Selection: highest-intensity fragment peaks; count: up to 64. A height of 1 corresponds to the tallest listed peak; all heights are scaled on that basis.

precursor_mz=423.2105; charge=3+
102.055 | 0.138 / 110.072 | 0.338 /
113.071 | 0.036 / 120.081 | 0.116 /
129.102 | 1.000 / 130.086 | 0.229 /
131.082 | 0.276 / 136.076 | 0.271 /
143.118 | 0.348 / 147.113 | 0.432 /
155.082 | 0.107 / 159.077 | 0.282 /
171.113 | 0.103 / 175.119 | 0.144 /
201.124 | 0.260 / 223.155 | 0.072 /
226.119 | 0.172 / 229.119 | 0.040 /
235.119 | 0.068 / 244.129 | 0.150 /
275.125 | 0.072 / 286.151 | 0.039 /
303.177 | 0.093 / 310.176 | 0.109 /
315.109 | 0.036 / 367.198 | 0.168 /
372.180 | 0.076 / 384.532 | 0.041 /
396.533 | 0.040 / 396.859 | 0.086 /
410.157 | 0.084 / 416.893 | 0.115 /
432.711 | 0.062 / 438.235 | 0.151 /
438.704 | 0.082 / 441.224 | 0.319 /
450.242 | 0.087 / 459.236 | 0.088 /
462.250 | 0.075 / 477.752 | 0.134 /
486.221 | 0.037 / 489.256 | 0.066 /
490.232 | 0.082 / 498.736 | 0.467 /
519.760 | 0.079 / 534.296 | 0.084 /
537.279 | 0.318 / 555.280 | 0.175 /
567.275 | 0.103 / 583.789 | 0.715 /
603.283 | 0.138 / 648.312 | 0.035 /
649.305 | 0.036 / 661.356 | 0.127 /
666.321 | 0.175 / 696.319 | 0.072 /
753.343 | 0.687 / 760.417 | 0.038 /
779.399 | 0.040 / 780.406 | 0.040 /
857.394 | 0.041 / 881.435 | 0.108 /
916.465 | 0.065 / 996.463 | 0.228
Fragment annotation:
- y1 +K, 147.113
- y2 +Y, 310.176
- y3 +G, 367.198
- y4 +A, 438.235
- y5 +E, 567.275
- y6 +E, 696.319
- y7 +G, 753.343
- y8 +K, 881.435
- y8²⁺, 441.224
- y9 +D, 996.463
- y9²⁺, 498.736
- y10²⁺ +I, 555.280
- y11²⁺ +G, 583.789
- b2 +TG, 159.077
- y1-H2O, 129.102
- y1-NH3, 130.086
- y8-NH3²⁺, 432.711
- a2, 131.082
- int(GI-CO), 143.118
- int(GI), 171.113
- int(ID-CO), 201.124
- int(ID), 229.119
- int(DK), 244.129
- Imm-E, 102.055
- Imm-Y, 136.076
First choice: TGIDKGEEAGYK
Confidence: very high
Lower-ranked matches: none found
Chemical formula: C54H86N14O21
Calculated mass: 1266.6092 Da
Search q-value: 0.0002

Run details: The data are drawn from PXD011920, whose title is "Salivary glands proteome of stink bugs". Conditions of this sample: material: salivary glands (mature females); extract: soluble protein, trypsin digest. enzyme=trypsin. Analysis was carried out on Q Exactive Plus.